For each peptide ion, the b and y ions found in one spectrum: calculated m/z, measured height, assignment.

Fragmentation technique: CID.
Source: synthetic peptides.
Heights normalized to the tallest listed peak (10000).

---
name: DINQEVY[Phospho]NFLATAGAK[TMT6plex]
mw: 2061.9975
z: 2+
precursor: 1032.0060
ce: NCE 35
mz: [343.161, 376.276, 447.313, 471.220, 504.334, 561.329, 575.371, 600.262, 676.419, 682.844, 699.331, 732.378, 747.456, 796.900, 860.540, 917.951, 942.360, 974.493, 1007.609, 1056.403, 1121.652, 1203.472, 1316.556, 1364.681, 1387.593, 1463.750, 1488.641, 1559.678, 1592.792, 1616.699, 1687.736, 1720.851, 1834.894]
intensity: [2100, 5898, 1600, 2200, 3101, 700, 2300, 3000, 3799, 800, 3401, 1100, 4700, 1300, 2700, 2200, 2600, 10000, 3201, 1700, 2100, 2300, 2600, 2800, 2500, 1600, 600, 800, 2600, 700, 1700, 300, 800]
ann: ["b3", "y1", "y2", "b4", "y3", "y9²⁺", "y4", "b5", "y5", "y10²⁺", "b6", "y11²⁺", "y6", "y12²⁺", "y7", "y14²⁺", "b7", "y15²⁺", "y8", "b8", "y9", "b9", "b10", "y10", "b11", "y11", "b12", "b13", "y12", "b14", "b15", "y13", "y14"]

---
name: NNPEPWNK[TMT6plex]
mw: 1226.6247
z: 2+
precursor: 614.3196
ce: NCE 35
mz: [229.093, 326.146, 376.276, 387.229, 451.750, 455.188, 490.319, 500.277, 552.241, 557.298, 676.398, 738.321, 773.451, 852.363, 902.493, 999.546]
intensity: [600, 100, 1300, 1200, 100, 1200, 600, 10000, 100, 700, 100, 300, 5000, 300, 200, 1600]
ann: ["b2", "b3", "y1", "y4²⁺", "y5²⁺", "b4", "y2", "y6²⁺", "b5", "y7²⁺", "y3", "b6", "y4", "b7", "y5", "y6"]

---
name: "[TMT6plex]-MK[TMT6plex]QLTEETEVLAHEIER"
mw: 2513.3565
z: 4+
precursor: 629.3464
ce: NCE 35
mz: [209.126, 304.162, 322.850, 342.177, 359.738, 361.211, 365.865, 377.696, 399.547, 417.246, 423.767, 434.238, 480.309, 483.772, 485.576, 519.258, 530.833, 546.288, 548.293, 556.953, 595.354, 598.817, 599.639, 659.876, 663.338, 683.347, 700.047, 710.400, 718.469, 727.860, 737.741, 754.384, 774.921, 778.384, 824.455, 834.926, 846.527, 867.468, 880.997, 916.516, 966.537, 1095.579]
intensity: [101, 202, 101, 2222, 505, 101, 101, 1111, 101, 1616, 606, 808, 1010, 1718, 303, 202, 1515, 2827, 606, 303, 1818, 606, 606, 2424, 303, 5254, 202, 1718, 202, 202, 909, 4646, 8184, 404, 10000, 101, 101, 2727, 2930, 2323, 505, 101]
ann: ["y3²⁺", "y2", "y8³⁺", "y5²⁺", "b2²⁺", "b1", "y9³⁺", "y6²⁺", "y10³⁺", "y3", "b3²⁺", "y7²⁺", "b4²⁺", "y8²⁺", "y12³⁺", "y13³⁺", "b5²⁺", "y4", "y9²⁺", "y14³⁺", "b6²⁺", "y10²⁺", "y15³⁺", "b7²⁺", "y11²⁺", "y5", "b14³⁺", "b8²⁺", "b2", "y12²⁺", "b15³⁺", "y6", "b9²⁺", "y13²⁺", "b10²⁺", "y14²⁺", "b3", "y7", "b11²⁺", "b12²⁺", "y8", "y9"]

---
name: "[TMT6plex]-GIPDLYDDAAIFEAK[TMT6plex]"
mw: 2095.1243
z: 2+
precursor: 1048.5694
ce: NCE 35
mz: [376.276, 400.276, 447.313, 489.795, 497.328, 576.355, 604.822, 612.355, 686.353, 723.424, 725.440, 836.508, 848.935, 888.503, 905.477, 907.545, 978.582, 1003.530, 1093.609, 1118.557, 1189.594, 1208.636, 1260.631, 1371.699, 1373.715, 1484.783, 1520.783, 1599.810, 1649.826, 1696.863, 1720.863, 1809.947]
intensity: [1500, 4399, 2400, 200, 100, 1500, 300, 8599, 100, 4099, 1801, 2600, 300, 1500, 500, 1600, 8901, 6802, 5898, 7300, 1400, 2900, 2400, 2800, 3000, 8101, 1600, 400, 2300, 10000, 1400, 200]
ann: ["y1", "b2", "y2", "y7²⁺", "b3", "y3", "y9²⁺", "b4", "y10²⁺", "y4", "b5", "y5", "y13²⁺", "b6", "y14²⁺", "y6", "y7", "b7", "y8", "b8", "b9", "y9", "b10", "y10", "b11", "y11", "b12", "y12", "b13", "y13", "b14", "y14"]

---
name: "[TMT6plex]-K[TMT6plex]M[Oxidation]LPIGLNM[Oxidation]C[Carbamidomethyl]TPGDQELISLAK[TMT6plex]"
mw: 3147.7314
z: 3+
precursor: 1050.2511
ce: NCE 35
mz: [376.276, 447.313, 560.397, 587.428, 614.399, 647.429, 671.420, 700.403, 744.938, 750.927, 760.513, 824.953, 830.943, 847.548, 873.597, 875.477, 904.460, 952.514, 961.482, 1002.640, 1010.028, 1018.024, 1057.684, 1074.057, 1114.706, 1130.698, 1138.578, 1151.603, 1195.120, 1227.790, 1245.725, 1251.662, 1295.178, 1302.747, 1341.833, 1351.720, 1387.239, 1399.799, 1488.868, 1500.847, 1660.878, 1749.947]
intensity: [2084, 2500, 1666, 417, 833, 6665, 1666, 4167, 1250, 417, 3750, 1666, 833, 1250, 2500, 5000, 417, 1250, 417, 1666, 9585, 1666, 833, 1250, 833, 4167, 2500, 833, 3750, 1666, 833, 5000, 1250, 833, 1250, 1666, 2500, 10000, 833, 1250, 833, 1666]
ann: ["y1", "y2", "y3", "b1", "b7²⁺", "y4", "b8²⁺", "y11²⁺", "b9²⁺", "y12²⁺", "y5", "b10²⁺", "y13²⁺", "b3", "y6", "b11²⁺", "y14²⁺", "b13²⁺", "y15²⁺", "y7", "b14²⁺", "y16²⁺", "b5", "b15²⁺", "b6", "y8", "b16²⁺", "y19²⁺", "b17²⁺", "b7", "y9", "b18²⁺", "b19²⁺", "y10", "b8", "b20²⁺", "b21²⁺", "y11", "b9", "y12", "y13", "b11"]

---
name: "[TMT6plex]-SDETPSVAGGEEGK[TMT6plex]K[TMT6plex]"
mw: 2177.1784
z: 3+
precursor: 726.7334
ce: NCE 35
mz: [317.202, 367.270, 376.276, 395.781, 432.229, 460.302, 524.824, 553.335, 561.272, 581.845, 617.364, 662.319, 666.898, 710.414, 733.534, 759.372, 790.555, 809.464, 846.404, 873.986, 901.962, 919.598, 931.499, 945.473, 1016.510, 1048.640, 1073.531, 1105.662, 1130.553, 1162.683, 1233.720, 1259.595, 1388.638, 1516.874]
intensity: [690, 172, 1724, 3965, 6035, 3447, 690, 1207, 3794, 2759, 4138, 5000, 1207, 517, 345, 10000, 2241, 5347, 1552, 7588, 1897, 1379, 1724, 1724, 1724, 345, 517, 517, 345, 1724, 1724, 1035, 1035, 345]
ann: ["b1", "y2²⁺", "y1", "y3²⁺", "b2", "y4²⁺", "y5²⁺", "y6²⁺", "b3", "y7²⁺", "y8²⁺", "b4", "y9²⁺", "y10²⁺", "y2", "b5", "y3", "y12²⁺", "b6", "y13²⁺", "b14²⁺", "y4", "y14²⁺", "b7", "b8", "y5", "b9", "y6", "b10", "y7", "y8", "b11", "b12", "y11"]